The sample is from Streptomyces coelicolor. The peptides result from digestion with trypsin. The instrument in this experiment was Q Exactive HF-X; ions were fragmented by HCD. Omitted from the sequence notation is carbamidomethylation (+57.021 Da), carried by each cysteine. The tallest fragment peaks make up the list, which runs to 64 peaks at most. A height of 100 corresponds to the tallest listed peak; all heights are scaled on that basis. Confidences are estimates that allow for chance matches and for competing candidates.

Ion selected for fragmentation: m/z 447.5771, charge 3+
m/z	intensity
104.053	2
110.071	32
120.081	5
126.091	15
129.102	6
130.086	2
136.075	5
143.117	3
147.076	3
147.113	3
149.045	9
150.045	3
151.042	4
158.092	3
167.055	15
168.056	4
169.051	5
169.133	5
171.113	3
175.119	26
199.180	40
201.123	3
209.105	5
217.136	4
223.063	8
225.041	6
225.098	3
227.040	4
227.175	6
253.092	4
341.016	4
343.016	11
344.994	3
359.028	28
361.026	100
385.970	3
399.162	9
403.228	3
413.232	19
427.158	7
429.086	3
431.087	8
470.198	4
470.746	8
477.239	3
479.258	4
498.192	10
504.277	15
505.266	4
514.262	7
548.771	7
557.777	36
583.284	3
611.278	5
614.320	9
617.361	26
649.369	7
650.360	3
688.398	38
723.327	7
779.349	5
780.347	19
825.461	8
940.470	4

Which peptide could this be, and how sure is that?
IISSDHALTLDR
Match probability: 99%

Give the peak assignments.
110.071: immonium H
158.092: y1-NH3
175.119: y1
199.180: a2
201.123: int. IS
209.105: int. HA
225.098: int. DH-CO
227.175: b2
253.092: int. DH
403.228: y3
413.232: y7 2+
427.158: int. SSDH
470.746: y8 2+
504.277: y4
514.262: y9 2+
548.771: y10-H2O 2+
557.777: y10 2+
614.320: y11 2+
617.361: y5
688.398: y6
825.461: y7